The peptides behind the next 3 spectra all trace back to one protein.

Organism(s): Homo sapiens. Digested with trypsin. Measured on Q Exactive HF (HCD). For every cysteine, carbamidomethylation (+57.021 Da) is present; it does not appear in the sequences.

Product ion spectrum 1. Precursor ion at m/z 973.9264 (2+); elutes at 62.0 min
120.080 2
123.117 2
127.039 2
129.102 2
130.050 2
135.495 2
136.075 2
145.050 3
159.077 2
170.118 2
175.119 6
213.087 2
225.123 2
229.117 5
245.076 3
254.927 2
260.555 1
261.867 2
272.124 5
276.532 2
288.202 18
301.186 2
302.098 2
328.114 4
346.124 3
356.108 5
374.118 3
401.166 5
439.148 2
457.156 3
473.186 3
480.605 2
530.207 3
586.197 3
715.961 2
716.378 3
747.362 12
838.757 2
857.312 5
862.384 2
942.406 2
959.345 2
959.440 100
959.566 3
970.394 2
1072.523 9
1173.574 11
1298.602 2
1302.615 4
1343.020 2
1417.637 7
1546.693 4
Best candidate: GDVEEDETIPDSEQDIR - 99%
Peak identities:
120.080 2 ?
123.117 2 ?
127.039 2 ?
129.102 2 ?
130.050 2 ?
135.495 2 ?
136.075 2 ?
145.050 3 ?
159.077 2 ?
170.118 2 ?
175.119 6 y1
213.087 2 PD internal
225.123 2 ?
229.117 5 VE internal
245.076 3 ED internal
254.927 2 ?
260.555 1 ?
261.867 2 ?
272.124 5 b3
276.532 2 ?
288.202 18 y2
301.186 2 ?
302.098 2 ?
328.114 4 DET-H2O internal
346.124 3 DET internal
356.108 5 EED-H2O internal
374.118 3 EED internal
401.166 5 b4
439.148 2 ?
457.156 3 ?
473.186 3 DVEE internal
480.605 2 ?
530.207 3 b5
586.197 3 ?
715.961 2 ?
716.378 3 ?
747.362 12 y6
838.757 2 ?
857.312 5 b8-H2O
862.384 2 y7
942.406 2 y8-NH3
959.345 2 ?
959.440 100 y8
959.566 3 ?
970.394 2 b9-H2O
1072.523 9 y9
1173.574 11 y10
1298.602 2 ?
1302.615 4 y11
1343.020 2 ?
1417.637 7 y12
1546.693 4 y13

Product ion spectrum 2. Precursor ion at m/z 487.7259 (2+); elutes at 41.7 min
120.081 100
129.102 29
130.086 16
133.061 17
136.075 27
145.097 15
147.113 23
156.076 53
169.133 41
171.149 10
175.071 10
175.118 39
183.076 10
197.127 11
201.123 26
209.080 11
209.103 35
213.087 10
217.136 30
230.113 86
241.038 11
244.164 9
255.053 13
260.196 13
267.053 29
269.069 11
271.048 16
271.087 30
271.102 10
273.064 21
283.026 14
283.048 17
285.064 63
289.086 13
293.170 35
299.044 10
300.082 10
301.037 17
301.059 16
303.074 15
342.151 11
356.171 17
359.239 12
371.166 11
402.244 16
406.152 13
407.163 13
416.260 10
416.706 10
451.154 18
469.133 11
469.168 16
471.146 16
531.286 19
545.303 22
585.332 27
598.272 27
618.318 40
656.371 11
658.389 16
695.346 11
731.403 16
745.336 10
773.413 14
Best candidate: AHFQNFPN - 95%
Peak identities:
120.081 100 imm(F)
129.102 29 ?
130.086 16 ?
133.061 17 y1
136.075 27 ?
145.097 15 ?
147.113 23 ?
156.076 53 ?
169.133 41 ?
171.149 10 ?
175.071 10 ?
175.118 39 ?
183.076 10 ?
197.127 11 ?
201.123 26 ?
209.080 11 ?
209.103 35 b2
213.087 10 y2-NH3
217.136 30 ?
230.113 86 y2
241.038 11 ?
244.164 9 ?
255.053 13 ?
260.196 13 ?
267.053 29 ?
269.069 11 ?
271.048 16 ?
271.087 30 ?
271.102 10 ?
273.064 21 ?
283.026 14 ?
283.048 17 ?
285.064 63 ?
289.086 13 ?
293.170 35 ?
299.044 10 ?
300.082 10 ?
301.037 17 ?
301.059 16 ?
303.074 15 ?
342.151 11 ?
356.171 17 b3
359.239 12 ?
371.166 11 ?
402.244 16 ?
406.152 13 ?
407.163 13 ?
416.260 10 ?
416.706 10 ?
451.154 18 ?
469.133 11 ?
469.168 16 ?
471.146 16 ?
531.286 19 ?
545.303 22 ?
585.332 27 ?
598.272 27 b5
618.318 40 ?
656.371 11 ?
658.389 16 ?
695.346 11 ?
731.403 16 ?
745.336 10 b6
773.413 14 ?

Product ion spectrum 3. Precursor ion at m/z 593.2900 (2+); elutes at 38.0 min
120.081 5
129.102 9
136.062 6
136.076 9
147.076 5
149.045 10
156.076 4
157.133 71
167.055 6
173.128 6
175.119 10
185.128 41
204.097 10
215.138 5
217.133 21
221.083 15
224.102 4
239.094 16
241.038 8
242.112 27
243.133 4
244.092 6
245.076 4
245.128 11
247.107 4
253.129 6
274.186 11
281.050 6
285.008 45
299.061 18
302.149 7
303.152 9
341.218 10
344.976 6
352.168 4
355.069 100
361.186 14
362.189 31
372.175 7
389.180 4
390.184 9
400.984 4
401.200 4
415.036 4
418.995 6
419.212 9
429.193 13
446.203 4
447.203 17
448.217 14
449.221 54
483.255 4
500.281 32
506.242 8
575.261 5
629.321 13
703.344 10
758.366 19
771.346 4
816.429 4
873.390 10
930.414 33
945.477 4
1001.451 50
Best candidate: ALAGDEEPEVR - 99%
Peak identities:
120.081 5 ?
129.102 9 ?
136.062 6 ?
136.076 9 ?
147.076 5 ?
149.045 10 ?
156.076 4 ?
157.133 71 a2
167.055 6 ?
173.128 6 ?
175.119 10 y1
185.128 41 b2
204.097 10 ?
215.138 5 ?
217.133 21 ?
221.083 15 ?
224.102 4 ?
239.094 16 ?
241.038 8 ?
242.112 27 ?
243.133 4 ?
244.092 6 AGD internal
245.076 4 ?
245.128 11 ?
247.107 4 ?
253.129 6 ?
274.186 11 y2
281.050 6 ?
285.008 45 ?
299.061 18 ?
302.149 7 ?
303.152 9 ?
341.218 10 ?
344.976 6 ?
352.168 4 ?
355.069 100 ?
361.186 14 ?
362.189 31 ?
372.175 7 ?
389.180 4 ?
390.184 9 ?
400.984 4 ?
401.200 4 ?
415.036 4 ?
418.995 6 ?
419.212 9 ?
429.193 13 ?
446.203 4 ?
447.203 17 ?
448.217 14 ?
449.221 54 ?
483.255 4 y4-NH3
500.281 32 y4
506.242 8 ?
575.261 5 ?
629.321 13 y5
703.344 10 ?
758.366 19 y6
771.346 4 ?
816.429 4 ?
873.390 10 y7
930.414 33 y8
945.477 4 ?
1001.451 50 y9

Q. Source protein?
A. Transportin-1 (TNPO1, Q92973).

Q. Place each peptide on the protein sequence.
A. AHFQNFPN (86-93), ALAGDEEPEVR (230-240), GDVEEDETIPDSEQDIR (328-344).

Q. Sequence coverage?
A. 4% of the protein: 36 of 898 residues.